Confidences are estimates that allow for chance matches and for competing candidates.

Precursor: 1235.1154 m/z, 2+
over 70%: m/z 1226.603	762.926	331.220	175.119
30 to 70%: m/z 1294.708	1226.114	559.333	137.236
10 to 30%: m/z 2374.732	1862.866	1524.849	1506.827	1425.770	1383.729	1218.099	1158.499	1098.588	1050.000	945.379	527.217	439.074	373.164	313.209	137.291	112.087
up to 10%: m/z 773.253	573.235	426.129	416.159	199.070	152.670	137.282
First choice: WWQSQNDVNPVSLQLDLDRR (good, 90%)
Modified residues: none
Molecular formula: C108H165N33O34
Calculated monoisotopic mass: 2468.2197 Da
Precursor error: -1.4 ppm
Matched intensity: 73%
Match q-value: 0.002
From protein: Laminin subunit beta-3 (LAMB3, Q13751)
Residues: 94-113
Order not shown by the fragments: Q3-D7, P10-D16, L17-D18
Ions assigned: 112.087: imm. R-NH3; 175.119: y1; 313.209: y2-H2O; 331.220: y2; 373.164: b2; 559.333: y4; 762.926: y13 2+; 945.379: b7; 1098.588: y9-NH3; 1158.499: b9; 1226.114: parent-H2O 2+; 1226.603: parent-NH3 2+; 1294.708: y11-NH3; 1425.770: y12; 1506.827: y13-H2O; 1524.849: y13

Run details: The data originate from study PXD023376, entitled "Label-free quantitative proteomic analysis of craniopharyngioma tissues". The sample material stems from Homo sapiens. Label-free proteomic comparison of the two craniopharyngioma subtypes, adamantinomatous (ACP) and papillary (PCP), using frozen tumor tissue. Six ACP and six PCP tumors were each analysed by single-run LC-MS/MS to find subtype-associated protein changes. Experimental condition: material: tumor tissue; clinical group: adamantinomatous craniopharyngioma. enzyme=trypsin. MS2 spectra: HCD, acquired on Q Exactive Plus.